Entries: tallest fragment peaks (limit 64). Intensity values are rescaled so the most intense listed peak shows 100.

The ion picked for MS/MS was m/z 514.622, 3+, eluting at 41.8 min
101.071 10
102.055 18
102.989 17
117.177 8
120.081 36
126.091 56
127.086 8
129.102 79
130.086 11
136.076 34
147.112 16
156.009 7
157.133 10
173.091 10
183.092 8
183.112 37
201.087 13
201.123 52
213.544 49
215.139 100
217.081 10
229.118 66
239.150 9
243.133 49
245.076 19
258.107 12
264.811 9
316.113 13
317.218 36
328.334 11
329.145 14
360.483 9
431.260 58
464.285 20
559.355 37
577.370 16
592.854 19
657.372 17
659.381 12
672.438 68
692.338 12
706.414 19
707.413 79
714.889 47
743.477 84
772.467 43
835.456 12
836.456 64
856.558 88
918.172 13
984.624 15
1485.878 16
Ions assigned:
y1: 147.112
y2: 317.218
y4: 431.260
y5: 559.355
y6: 672.438
y7: 743.477
y8: 856.558
y9: 984.624
y11^2: 592.854
y12^2: 657.372
y13^2: 714.889
b2: 229.118
y1-18: 129.102
y1-17: 130.086
a2: 201.123
int. DEA: 316.113
int. AEQ: 329.145
imm Q: 101.071
imm E: 102.055
imm K(ac)-17: 126.091
Peptide: LDEAEQLALKGGK[+42.0106]K - toss-up, 50%; alternatively LDEAEQIALKGGK[+42.0106]K - toss-up, 50%
Measured neutral mass: 1540.844 Da

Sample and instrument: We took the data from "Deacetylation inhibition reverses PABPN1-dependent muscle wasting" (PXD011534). The sample was sourced from Mus musculus. Conditions of this sample: genotype: PABPN1 knockdown (shRNA); extract: acetyl-lysine peptide enrichment. The protease here was trypsin. Acquired on Q Exactive.